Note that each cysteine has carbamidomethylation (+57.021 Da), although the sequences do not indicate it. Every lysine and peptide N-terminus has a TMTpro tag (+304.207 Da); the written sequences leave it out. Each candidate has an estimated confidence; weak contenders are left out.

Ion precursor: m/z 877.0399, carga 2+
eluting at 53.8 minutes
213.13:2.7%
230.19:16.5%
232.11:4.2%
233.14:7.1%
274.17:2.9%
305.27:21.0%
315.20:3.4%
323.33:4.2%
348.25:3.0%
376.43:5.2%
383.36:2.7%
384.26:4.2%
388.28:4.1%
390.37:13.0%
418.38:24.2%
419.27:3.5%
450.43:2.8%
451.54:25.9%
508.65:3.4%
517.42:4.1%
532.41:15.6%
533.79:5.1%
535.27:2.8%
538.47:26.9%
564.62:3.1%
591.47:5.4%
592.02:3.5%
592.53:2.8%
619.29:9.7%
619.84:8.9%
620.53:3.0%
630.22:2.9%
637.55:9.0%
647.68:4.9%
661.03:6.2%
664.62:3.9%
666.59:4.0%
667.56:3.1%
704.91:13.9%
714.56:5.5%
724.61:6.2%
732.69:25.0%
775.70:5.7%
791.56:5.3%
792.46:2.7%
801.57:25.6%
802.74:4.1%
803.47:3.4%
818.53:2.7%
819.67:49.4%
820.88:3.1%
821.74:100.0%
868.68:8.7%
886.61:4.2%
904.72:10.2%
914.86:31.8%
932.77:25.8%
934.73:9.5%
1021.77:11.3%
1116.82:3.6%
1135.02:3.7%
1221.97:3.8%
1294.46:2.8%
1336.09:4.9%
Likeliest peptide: LNSLSIPSVSK, probability 0.99
Molecular formula: C66[13C]14H139N15[15N]4O23
Calculated mass: 1752.0642 Da
Share of listed intensity explained: 68%
Order not fixed by the main ion series: none
Assignments:
  821.74 y5
  819.67 b5
  914.86 b6-H2O
  538.47 y2
  451.54 y1
  932.77 b6
  801.57 b5-H2O
  732.69 b4
  418.38 b1
  532.41 b2
  390.37 a1
  1021.77 y7
  904.72 a6
  619.29 b3
  934.73 y6
  637.55 y3
  724.61 y4
  714.56 b4-H2O
  591.47 a3
  1336.09 y10
  1221.97 y9
  1135.02 y8
  419.27 b1 isotope

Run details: The biological material was derived from Mus musculus. Digestion was done with trypsin. The instrument was Orbitrap Eclipse, and the fragmentation method was HCD. Low-resolution MS/MS; allow 0.5 m/z on fragment masses.